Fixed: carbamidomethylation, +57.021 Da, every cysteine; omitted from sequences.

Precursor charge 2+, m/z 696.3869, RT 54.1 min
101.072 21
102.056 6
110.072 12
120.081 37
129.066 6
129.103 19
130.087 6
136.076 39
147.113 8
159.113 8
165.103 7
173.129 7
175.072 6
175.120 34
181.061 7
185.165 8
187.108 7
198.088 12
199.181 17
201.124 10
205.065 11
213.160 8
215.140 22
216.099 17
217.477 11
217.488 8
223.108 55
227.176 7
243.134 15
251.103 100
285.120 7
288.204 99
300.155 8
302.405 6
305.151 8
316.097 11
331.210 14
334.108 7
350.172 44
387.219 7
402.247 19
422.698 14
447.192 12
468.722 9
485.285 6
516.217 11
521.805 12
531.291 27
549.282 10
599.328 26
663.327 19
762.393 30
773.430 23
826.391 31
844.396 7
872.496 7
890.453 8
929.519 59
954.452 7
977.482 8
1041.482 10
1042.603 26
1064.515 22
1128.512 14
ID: SYVLGVK(gg)GADIR
How sure: 99%
Other candidates: -
Modifications: a diglycine remnant of ubiquitin on K7; Calculated mass: 1390.7569 Da; Precursor error: +1.7 ppm; Bond coverage: 8 of 11; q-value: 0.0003; Species: Homo sapiens; Order not shown by the fragments: S1-Y2, G8-D10
Fragment matches: b2 (251.10), y2 (288.20), y8 (929.52), a2 (223.11), b3 (350.17), imm. Y (136.08), y1 (175.12), y5 (531.29), y9 (1042.60), y6 (773.43), int. GA-CO (101.07), y9^2 (521.81), int. VL-CO (185.17), int. VL (213.16), y6^2 (387.22), y7 (872.50), int. GA (129.07)
Probable co-eluting peptide: LEGM(ox)LSQSVSSQYNM(ox)AGVR, 3+, precursor 696.99. Ions: b2 (243.13), b3 (300.16), y3 (331.21), y4 (402.25), b4 (447.19), y5 (549.28), y6 (663.33), y7 (826.39), y8 (954.45), y9 (1041.48), y10 (1128.51)

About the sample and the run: Organism of origin: Homo sapiens. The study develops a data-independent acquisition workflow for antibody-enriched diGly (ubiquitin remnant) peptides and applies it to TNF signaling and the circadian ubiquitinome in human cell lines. Proteins were subjected to digestion with trypsin. Data were collected with HCD fragmentation on Q Exactive.